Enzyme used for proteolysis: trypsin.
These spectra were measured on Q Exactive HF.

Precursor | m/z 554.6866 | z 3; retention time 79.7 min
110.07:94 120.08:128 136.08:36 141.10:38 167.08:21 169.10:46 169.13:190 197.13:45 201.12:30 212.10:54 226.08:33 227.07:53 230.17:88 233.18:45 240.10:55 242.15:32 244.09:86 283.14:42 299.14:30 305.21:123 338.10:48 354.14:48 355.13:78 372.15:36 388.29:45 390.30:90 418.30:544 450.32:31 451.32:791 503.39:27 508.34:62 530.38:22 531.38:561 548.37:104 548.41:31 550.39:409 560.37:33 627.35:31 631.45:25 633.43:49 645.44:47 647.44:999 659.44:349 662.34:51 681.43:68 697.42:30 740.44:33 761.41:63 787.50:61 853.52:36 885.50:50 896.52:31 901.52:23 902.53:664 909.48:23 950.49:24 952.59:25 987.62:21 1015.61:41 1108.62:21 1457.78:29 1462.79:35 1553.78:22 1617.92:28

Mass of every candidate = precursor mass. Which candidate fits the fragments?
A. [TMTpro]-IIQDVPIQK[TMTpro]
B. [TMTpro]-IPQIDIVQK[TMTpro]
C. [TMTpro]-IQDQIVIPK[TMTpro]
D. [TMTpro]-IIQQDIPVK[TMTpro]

Select D ([TMTpro]-IIQQDIPVK[TMTpro]). Matched b and y ions stand at 4 for A, 2 for B, 4 for C and 9 for D.

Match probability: 99%
Marked peaks: y3+ at 647.44, y1+ at 451.32, b5+ at 902.53, b2+ at 531.38, b1+ at 418.30, y2+ at 550.39, b3+ at 659.44, int(PV-CO) at 169.13, cleaved tag at 305.21, a1+ at 390.30, int(QD) at 244.09, b4+ at 787.50, b5-NH3+ at 885.50, int(PV) at 197.13, b6+ at 1015.61, int(QQD) at 372.15, int(IQ) at 242.15, a2+ at 503.39, a3+ at 631.45, a6+ at 987.62